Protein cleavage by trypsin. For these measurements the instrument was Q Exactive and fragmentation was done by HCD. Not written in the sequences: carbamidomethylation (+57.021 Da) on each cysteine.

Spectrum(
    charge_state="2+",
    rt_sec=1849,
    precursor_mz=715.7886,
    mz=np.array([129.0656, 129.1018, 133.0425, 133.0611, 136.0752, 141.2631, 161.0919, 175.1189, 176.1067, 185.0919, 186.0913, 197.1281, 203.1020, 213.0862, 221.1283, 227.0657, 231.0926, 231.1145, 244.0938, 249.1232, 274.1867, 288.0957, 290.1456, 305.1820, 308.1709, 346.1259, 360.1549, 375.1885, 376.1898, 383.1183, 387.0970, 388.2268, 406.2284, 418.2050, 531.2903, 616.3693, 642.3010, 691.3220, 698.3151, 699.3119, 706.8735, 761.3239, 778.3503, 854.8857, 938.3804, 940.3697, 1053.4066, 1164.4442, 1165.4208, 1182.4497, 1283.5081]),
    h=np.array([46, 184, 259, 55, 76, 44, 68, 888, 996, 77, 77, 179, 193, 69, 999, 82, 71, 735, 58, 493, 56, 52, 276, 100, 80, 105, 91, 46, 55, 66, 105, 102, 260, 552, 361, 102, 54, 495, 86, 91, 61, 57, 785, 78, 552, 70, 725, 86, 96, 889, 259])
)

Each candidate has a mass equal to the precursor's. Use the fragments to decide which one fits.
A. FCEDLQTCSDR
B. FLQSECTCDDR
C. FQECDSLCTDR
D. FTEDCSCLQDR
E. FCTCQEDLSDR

Which one? D, FTEDCSCLQDR.

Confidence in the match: 99%
Fragment ions: 133.0425 is immonium C(cam); 175.1189 is y1; 221.1283 is a2; 231.1145 is b2-H2O; 244.0938 is internal-QD; 249.1232 is b2; 290.1456 is y2; 346.1259 is internal-TED; 360.1549 is b3-H2O; 418.2050 is y3; 531.2903 is y4; 691.3220 is y5; 761.3239 is y6-NH3; 778.3503 is y6; 938.3804 is y7; 1053.4066 is y8; 1164.4442 is y9-H2O; 1165.4208 is y9-NH3; 1182.4497 is y9; 1283.5081 is y10